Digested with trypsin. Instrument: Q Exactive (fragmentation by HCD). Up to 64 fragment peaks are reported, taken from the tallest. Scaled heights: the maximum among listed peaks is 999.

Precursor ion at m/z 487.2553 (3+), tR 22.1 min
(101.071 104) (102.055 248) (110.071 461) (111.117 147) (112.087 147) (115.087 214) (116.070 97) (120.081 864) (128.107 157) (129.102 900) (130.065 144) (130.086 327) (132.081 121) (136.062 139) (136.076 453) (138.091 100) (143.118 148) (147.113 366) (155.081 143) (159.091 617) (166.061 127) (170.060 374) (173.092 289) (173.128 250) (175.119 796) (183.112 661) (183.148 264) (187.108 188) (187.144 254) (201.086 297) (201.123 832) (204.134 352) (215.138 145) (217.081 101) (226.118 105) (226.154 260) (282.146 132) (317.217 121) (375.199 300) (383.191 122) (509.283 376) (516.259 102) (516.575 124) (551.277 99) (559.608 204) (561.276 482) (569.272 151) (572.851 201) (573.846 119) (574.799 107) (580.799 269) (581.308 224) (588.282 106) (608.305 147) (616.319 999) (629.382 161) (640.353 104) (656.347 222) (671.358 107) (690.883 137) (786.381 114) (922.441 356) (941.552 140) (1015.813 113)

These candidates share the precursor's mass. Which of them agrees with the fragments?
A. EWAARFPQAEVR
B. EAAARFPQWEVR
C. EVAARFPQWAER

Select C (EVAARFPQWAER). The number of matched b and y ions is 1 for A, 2 for B and 6 for C.

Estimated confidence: high
Peaks accounted for: 101.071 imm Q, 102.055 a1, 112.087 imm R-NH3, 120.081 imm F, 159.091 imm W, 175.119 y1, 201.123 a2, 282.146 b3-H2O, 375.199 y3, 509.283 b5-H2O, 561.276 y4, 580.799 y9++, 616.319 y10++, 656.347 b6-H2O, 786.381 y6